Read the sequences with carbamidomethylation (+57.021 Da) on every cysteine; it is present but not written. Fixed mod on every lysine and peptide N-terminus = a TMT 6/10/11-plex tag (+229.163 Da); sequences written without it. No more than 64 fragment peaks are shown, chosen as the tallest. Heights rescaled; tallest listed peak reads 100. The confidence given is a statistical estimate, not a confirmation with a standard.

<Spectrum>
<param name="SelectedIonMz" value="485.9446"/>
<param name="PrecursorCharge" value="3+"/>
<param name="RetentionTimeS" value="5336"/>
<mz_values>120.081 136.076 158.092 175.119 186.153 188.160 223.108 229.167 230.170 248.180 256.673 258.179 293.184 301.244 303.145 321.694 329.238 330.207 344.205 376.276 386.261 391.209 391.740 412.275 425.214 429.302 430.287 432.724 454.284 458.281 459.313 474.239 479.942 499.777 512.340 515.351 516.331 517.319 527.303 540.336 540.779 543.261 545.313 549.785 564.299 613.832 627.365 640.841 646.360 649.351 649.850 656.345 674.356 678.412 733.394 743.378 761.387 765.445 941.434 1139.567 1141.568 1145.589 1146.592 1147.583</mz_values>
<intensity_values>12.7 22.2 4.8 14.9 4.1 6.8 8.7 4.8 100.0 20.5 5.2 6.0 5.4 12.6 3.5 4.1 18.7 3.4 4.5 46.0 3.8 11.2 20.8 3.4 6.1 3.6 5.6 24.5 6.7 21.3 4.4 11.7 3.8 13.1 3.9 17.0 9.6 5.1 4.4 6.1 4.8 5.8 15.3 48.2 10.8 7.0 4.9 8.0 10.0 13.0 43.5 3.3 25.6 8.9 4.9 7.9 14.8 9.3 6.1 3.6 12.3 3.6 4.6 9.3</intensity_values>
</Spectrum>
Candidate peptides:
1. VESESYRK - near certain
Modifications: only the fixed ones; Error: -1.0 ppm; Bonds covered: 6 of 7; Protein's organism: Homo sapiens; Neutral mass: 1454.812 Da; Stretches of unproven order: Y6-R7
Matched peaks: 136.076 imm(Y), 230.170 intact tag, 258.179 y2-NH3(2+), 301.244 a1, 329.238 b1, 376.276 y1, 391.740 y4(2+), 430.287 a2, 458.281 b2, 479.942 precursor-H2O(3+), 499.777 y6(2+), 515.351 y2-NH3, 517.319 a3, 527.303 b3-H2O, 540.779 b7(2+), 545.313 b3, 564.299 y7(2+), 646.360 a4, 656.345 b4-H2O, 674.356 b4, 678.412 y3-NH3, 733.394 a5, 743.378 b5-H2O, 761.387 b5, 765.445 y4-NH3

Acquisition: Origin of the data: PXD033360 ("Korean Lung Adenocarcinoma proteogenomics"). Species: Homo sapiens. Digest: trypsin. Fragmentation by HCD; spectra measured on Q Exactive.